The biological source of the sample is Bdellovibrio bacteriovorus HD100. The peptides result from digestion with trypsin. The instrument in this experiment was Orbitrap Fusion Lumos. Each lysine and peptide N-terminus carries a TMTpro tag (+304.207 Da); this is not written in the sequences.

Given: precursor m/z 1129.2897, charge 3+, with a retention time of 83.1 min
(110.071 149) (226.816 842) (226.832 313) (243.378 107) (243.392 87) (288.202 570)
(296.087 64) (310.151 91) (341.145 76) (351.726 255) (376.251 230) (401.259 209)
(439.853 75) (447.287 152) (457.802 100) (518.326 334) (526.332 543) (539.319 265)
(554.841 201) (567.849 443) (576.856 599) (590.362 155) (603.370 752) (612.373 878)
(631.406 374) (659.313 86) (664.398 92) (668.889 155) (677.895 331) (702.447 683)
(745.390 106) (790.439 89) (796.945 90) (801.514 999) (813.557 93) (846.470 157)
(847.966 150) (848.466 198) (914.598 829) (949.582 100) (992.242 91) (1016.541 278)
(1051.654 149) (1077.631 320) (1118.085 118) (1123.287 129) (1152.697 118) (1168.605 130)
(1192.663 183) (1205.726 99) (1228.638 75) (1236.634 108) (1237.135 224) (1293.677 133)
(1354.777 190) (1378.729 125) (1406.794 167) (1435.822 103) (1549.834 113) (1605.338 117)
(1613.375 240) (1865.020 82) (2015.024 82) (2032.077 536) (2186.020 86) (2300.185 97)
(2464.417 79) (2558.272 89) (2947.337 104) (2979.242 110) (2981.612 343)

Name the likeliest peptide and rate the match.
  AAAIAVIHTAMPAGDVWTIDQNKDLR (firm, 99%)

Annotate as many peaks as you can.
imm. H (110.071), y2 (288.202), internal HTA (310.151), internal PAGD (341.145), b1 (376.251), b2 (447.287), b3 (518.326), b8^2 (526.332), y6^2 (539.319), b9-18^2 (567.849), b9^2 (576.856), b10-18^2 (603.370), b10^2 (612.373), b4 (631.406), b11-18^2 (668.889), b11^2 (677.895), b5 (702.447), internal DQNK (790.439), y10^2 (796.945), b6 (801.514), y11^2 (846.470), b15^2 (847.966), b15^2+i (848.466), b7 (914.598), y5 (949.582), y15^2 (1016.541), b8 (1051.654), y6 (1077.631), precursor-18^3 (1123.287), b9 (1152.697), y7 (1192.663), b10-18 (1205.726), y19^2 (1236.634), y19^2+i (1237.135), b11 (1354.777), y9 (1406.794), b24^2 (1549.834), y15-17 (2015.024), y15 (2032.077)